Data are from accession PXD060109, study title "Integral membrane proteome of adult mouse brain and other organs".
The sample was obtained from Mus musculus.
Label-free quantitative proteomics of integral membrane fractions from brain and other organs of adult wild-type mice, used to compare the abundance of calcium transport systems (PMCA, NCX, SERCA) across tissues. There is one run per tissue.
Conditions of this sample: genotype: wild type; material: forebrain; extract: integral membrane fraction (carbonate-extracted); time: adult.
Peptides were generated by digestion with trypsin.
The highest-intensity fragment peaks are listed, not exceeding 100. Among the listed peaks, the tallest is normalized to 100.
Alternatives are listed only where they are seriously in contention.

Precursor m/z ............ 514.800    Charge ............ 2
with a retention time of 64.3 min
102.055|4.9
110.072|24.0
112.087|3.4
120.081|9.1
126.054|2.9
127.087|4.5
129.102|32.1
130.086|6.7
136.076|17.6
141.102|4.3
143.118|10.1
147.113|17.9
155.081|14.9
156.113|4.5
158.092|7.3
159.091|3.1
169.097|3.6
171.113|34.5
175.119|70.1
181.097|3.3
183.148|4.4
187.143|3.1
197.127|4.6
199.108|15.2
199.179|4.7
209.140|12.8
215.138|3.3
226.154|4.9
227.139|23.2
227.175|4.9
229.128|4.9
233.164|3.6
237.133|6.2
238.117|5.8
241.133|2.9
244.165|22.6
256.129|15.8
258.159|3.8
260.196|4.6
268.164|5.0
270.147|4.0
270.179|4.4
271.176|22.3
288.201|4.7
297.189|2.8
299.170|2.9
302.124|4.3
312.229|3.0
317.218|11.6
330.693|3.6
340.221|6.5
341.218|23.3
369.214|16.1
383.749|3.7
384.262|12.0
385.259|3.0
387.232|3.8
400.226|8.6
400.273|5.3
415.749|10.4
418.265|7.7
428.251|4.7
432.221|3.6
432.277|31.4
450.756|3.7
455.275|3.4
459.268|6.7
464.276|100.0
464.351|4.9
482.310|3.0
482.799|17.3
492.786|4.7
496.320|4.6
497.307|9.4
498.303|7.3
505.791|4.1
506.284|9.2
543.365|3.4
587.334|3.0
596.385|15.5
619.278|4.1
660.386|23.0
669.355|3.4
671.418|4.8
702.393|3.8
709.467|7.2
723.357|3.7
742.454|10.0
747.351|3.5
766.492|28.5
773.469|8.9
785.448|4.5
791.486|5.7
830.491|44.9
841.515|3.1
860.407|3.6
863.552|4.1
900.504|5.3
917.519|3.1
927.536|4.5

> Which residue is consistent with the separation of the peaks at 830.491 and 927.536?
The gap is 97.045, which matches proline (P), residue mass 97.053.

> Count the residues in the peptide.
Its length is 9 residues.

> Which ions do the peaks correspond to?
y8++ (464.276) | y7 (830.491) | a2 (171.113) | y1-H2O (129.102) | y8-CH4SO++ (432.277) | y7-CH4SO (766.492) | a4 (341.218) | y2-NH3 (227.139) | y5 (660.386) | y2 (244.165) | y1 (147.113) | precursor-CH4SO++ (482.799) | b4 (369.214) | b3 (256.129) | y5-CH4SO (596.385) | b2 (199.108) | y7++ (415.749) | precursor-NH3++ (506.284) | y6 (773.469) | y6-CH4SO (709.467) | y1-NH3 (130.086) | b3-H2O (238.117) | int. PGL (268.164) | y2-H2O (226.154) | y4-NH3 (496.320) | y8 (927.536) | precursor-H2O++ (505.791) | y8-CH4SO (863.552) | y7-CH4SO++ (383.749) | y5++ (330.693) | imm R-NH3 (112.087) | b2-H2O (181.097)

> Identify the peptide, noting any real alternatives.
TPGLM[+15.9949]IRPK [0.99]

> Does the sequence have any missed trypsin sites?
The peptide contains none.